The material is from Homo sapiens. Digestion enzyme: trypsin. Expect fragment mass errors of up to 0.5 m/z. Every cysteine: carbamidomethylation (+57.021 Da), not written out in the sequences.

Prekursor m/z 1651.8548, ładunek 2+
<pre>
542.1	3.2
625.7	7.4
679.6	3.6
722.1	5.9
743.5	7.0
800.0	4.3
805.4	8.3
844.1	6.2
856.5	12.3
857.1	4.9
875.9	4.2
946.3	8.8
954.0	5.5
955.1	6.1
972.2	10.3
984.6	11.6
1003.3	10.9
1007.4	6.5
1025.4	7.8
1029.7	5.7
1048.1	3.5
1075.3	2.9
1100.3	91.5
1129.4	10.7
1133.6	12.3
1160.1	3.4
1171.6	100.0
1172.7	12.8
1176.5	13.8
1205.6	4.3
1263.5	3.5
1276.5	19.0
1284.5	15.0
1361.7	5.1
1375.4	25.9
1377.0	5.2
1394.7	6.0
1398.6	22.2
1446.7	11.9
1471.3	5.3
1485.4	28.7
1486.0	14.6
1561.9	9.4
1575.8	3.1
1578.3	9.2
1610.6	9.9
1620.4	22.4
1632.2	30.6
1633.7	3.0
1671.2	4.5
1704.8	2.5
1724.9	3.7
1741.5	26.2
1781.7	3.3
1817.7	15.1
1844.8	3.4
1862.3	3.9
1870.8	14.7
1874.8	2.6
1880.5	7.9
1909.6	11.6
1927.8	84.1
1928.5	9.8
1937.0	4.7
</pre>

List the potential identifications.
DAFQEVFGLAVVVGEAGQSNIAPQPVGYAAGLK, confident, 99%

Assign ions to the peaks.
y12 (1171.6), y11 (1100.3), y20 (1927.8), y30 2+ or y15 (1485.4), y18 (1741.5), b13 (1375.4), y14 (1398.6), b12 (1276.5), b18 (1817.7), y13 (1284.5), y19 (1870.8), y12 13C (1172.7), y20-H2O (1909.6), y10 (1003.3), b15 (1561.9), b9 (1007.4), y9-H2O (857.1)

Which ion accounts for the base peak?
At m/z 1171.6: y12, corresponding to the last 12 residues (APQPVGYAAGLK), charge 1+.

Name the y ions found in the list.
y10, y11, y12, y13, y14, y18, y19 and y20.